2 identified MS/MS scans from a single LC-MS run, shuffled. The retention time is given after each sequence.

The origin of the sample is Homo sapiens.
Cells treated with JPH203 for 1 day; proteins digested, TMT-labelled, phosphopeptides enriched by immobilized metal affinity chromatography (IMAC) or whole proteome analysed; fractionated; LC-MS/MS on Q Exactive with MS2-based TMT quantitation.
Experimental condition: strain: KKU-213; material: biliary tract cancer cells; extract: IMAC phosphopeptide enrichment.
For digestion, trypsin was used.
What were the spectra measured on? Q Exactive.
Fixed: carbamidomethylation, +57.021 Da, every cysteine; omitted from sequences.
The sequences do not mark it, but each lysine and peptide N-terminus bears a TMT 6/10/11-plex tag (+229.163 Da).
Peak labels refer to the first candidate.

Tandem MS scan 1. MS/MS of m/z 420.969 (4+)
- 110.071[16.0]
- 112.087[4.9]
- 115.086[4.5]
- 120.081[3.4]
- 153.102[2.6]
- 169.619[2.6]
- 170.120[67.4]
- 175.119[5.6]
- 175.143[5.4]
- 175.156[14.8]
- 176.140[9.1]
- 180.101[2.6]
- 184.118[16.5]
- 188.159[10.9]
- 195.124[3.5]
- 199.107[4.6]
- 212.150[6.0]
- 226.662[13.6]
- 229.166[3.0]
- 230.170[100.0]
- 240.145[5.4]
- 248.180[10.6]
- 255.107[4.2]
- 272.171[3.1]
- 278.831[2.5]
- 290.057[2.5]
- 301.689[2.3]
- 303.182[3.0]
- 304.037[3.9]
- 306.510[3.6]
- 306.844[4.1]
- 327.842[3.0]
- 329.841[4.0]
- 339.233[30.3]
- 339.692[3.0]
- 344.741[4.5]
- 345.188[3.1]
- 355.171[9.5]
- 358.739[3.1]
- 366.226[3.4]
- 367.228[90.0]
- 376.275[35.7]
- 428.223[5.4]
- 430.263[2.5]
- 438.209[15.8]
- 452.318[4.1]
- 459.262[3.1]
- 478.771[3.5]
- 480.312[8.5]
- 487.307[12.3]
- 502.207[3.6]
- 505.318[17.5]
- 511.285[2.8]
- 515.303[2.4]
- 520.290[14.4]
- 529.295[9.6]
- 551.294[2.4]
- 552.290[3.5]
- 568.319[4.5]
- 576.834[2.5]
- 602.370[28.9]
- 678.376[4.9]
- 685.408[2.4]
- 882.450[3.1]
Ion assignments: 230.170 whole tag, 367.228 b1, 376.275 y1, 339.233 a1, 602.370 y3, 505.318 y2, 184.118 b1++, 110.071 imm(H), 487.307 y2-H2O, 480.312 b2, 112.087 imm(R-NH3), 678.376 b4-CH4SO, 452.318 a2, 478.771 y6-H3PO4++, 552.290 y7-H3PO4++, 685.408 y4-H3PO4, 301.689 y3++
Top hit: HIM(ox)DRT(ph)PEK
Estimated confidence: very strong, 99%
Could also be: none
Recorded at 35.9 min

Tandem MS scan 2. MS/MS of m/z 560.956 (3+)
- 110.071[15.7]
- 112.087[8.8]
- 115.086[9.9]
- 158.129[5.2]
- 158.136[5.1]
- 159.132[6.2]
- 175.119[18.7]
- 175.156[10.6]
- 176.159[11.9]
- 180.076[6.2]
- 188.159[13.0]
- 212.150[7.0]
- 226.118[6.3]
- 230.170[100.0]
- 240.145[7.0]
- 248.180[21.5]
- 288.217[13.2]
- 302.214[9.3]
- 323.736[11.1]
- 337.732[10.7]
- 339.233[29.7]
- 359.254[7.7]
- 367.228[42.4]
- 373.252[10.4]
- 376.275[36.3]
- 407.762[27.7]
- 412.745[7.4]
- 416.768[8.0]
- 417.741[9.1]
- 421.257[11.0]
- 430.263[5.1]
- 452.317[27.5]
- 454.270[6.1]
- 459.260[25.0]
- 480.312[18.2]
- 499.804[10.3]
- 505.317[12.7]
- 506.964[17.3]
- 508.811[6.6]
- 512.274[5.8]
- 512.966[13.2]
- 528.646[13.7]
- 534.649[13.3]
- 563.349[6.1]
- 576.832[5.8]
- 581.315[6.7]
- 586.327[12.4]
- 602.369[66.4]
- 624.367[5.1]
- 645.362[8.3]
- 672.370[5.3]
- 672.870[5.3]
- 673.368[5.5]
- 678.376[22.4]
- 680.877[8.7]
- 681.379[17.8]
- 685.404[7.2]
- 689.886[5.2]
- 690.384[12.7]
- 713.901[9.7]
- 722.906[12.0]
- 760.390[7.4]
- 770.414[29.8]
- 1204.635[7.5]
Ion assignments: 230.170 whole tag, 602.369 y3, 367.228 b1, 376.275 y1, 339.233 a1, 452.317 a2, 678.376 b4-CH4SO, 480.312 b2, 110.071 imm(H), 505.317 y2, 421.257 y5-H3PO4++, 112.087 imm(R-NH3), 685.404 y4-H3PO4, 563.349 b3-CH4SO
Top hit: HIM(ox)DRT(ph)PEK
Estimated confidence: very strong, 99%
Could also be: none
Recorded at 36.0 min